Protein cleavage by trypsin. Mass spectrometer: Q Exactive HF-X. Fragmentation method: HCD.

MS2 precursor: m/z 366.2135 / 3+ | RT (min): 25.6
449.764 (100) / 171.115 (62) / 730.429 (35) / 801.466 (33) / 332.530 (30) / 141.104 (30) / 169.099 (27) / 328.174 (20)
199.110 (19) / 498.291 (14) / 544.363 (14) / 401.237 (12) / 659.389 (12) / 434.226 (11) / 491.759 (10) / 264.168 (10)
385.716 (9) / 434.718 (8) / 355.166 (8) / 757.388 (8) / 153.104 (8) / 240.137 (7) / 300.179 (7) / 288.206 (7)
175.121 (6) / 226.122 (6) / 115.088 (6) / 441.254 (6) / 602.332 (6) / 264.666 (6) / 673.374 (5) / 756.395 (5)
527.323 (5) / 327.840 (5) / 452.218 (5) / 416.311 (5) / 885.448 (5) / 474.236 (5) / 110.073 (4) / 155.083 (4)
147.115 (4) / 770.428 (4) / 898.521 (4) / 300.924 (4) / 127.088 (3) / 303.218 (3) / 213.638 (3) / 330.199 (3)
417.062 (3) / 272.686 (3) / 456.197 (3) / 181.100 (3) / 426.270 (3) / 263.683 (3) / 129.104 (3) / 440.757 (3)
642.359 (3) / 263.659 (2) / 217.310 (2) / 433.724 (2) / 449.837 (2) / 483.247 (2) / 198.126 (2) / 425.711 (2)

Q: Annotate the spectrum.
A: y1+ at 147.115 | y2+ at 303.218 | y4+ at 544.363 | y4++ at 272.686 | y5+ at 659.389 | y5++ at 330.199 | y6+ at 730.429 | y7+ at 801.466 | y7++ at 401.237 | y8+ at 898.521 | y8++ at 449.764 | y8+++ at 300.179 | y9++ at 498.291 | y9+++ at 332.530 | b2+ at 199.110 | y1-H2O+ at 129.104 | y5-NH3+ at 642.359 | y8-H2O++ at 440.757 | y8-NH3++ at 441.254 | b2-H2O+ at 181.100 | a2+ at 171.115 | internal PA-CO at 141.104 | internal PA at 169.099 | internal PAA at 240.137 | internal PAAD at 355.166 | internal PPAAD at 452.218

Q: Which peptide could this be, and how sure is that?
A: TPPAADQLRK, probability 0.99